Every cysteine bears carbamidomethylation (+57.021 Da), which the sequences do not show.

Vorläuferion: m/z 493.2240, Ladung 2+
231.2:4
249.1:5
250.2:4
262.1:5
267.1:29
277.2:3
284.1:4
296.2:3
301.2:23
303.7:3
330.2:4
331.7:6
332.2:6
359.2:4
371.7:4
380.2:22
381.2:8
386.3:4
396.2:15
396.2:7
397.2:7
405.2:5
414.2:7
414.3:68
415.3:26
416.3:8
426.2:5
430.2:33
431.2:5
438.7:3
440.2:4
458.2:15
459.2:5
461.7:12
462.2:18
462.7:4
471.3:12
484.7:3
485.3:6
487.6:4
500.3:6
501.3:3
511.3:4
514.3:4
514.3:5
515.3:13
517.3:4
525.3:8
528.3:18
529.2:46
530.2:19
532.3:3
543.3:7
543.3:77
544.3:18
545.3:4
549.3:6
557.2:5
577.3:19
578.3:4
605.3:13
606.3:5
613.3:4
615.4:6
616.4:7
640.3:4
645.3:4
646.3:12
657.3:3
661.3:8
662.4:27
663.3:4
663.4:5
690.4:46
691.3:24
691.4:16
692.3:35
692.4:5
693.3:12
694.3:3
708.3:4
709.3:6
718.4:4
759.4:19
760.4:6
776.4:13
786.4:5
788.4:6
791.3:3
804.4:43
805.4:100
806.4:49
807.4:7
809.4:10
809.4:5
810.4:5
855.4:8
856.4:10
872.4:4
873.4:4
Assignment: LYHEFNY
Estimated confidence: fairly high
Molecular formula: C48H60N10O13
Monoisotopic mass: 984.4341 Da
Precursor mass error: -0.7 ppm
Matched intensity: 29%
Bonds covered: 6 of 6
Protein: V-type proton ATPase subunit d (VMA6, P32366)
Location: 76-82
Species: Saccharomyces cerevisiae
Identified fragments: 296.2 is y2, 709.3 is y5, 872.4 is y6, 277.2 is b2, 414.3 is b3, 543.3 is b4, 690.4 is b5, 804.4 is b6, 855.4 is y6-NH3, 396.2 is b3-H2O, 525.3 is b4-H2O, 786.4 is b6-H2O, 249.1 is a2, 386.3 is a3, 415.3 is b3 iso1, 544.3 is b4 iso1, 691.3 is b5 iso1

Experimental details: Species: Saccharomyces cerevisiae. Label-free proteomics of vacuoles isolated from wild-type and vps35Δ (retromer-deficient) Saccharomyces cerevisiae BY4741 cells harvested at stationary phase. The aim is to identify retromer cargoes that accumulate on vacuoles when retromer fails and that promote vacuolar membrane curvature linked to lipid droplet degradation. Sample details: strain: BY4741; material: isolated vacuoles; genotype: wild type; time: stationary phase. Enzyme: trypsin. MS2 resolution: low (0.5 m/z tolerance).